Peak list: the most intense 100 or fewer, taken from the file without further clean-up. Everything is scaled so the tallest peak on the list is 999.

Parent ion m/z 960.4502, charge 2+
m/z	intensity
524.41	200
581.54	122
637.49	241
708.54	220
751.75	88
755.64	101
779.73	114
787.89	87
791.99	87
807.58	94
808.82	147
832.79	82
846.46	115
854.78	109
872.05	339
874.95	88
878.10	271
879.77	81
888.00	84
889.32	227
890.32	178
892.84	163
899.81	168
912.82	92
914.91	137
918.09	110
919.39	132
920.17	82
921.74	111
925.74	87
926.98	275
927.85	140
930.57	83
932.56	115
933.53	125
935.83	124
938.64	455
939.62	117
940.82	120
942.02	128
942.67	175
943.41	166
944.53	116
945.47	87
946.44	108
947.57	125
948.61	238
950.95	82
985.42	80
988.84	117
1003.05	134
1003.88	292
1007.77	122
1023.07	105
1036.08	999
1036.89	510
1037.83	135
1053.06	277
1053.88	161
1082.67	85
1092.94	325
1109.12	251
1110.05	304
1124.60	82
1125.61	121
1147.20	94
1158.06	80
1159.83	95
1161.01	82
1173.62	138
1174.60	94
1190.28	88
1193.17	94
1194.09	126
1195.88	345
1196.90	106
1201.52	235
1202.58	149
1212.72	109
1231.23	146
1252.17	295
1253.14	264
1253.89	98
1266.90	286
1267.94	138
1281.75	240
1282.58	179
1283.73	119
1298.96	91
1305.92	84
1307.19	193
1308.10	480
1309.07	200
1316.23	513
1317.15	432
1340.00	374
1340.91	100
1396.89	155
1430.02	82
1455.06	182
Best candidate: DGGFNYASTDLAALWYR
Certainty: strong, 90%
Molecular formula: C88H122N22O27; Precursor error: +0.5 ppm; Backbone bonds with an ion: 8 of 16; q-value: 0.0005; Stretches of unproven order: D1-N5, S8-T9, A13-L14, W15-R17
Labelled peaks:
y3 524.41
y5 708.54
y6 779.73
y7 892.84
y8 1007.77
y10 1195.88
y11 1266.90
y12 1430.02
b12 1212.72
b14 1396.89
b11-NH3 1124.60
y4 or b6-NH3 637.49
y10 isotope 1196.90
y11 isotope 1267.94

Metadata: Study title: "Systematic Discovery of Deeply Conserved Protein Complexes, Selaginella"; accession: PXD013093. The material is from Selaginella moellendorffii. Sample details: run type: fraction series; material: green tissue; extract: native protein extract, size exclusion chromatography; fraction: SEC fraction 23. Digestion enzyme: trypsin. Acquisition instrument: Orbitrap Fusion Lumos. Fragments were measured at unit resolution, so match them within 0.5 m/z.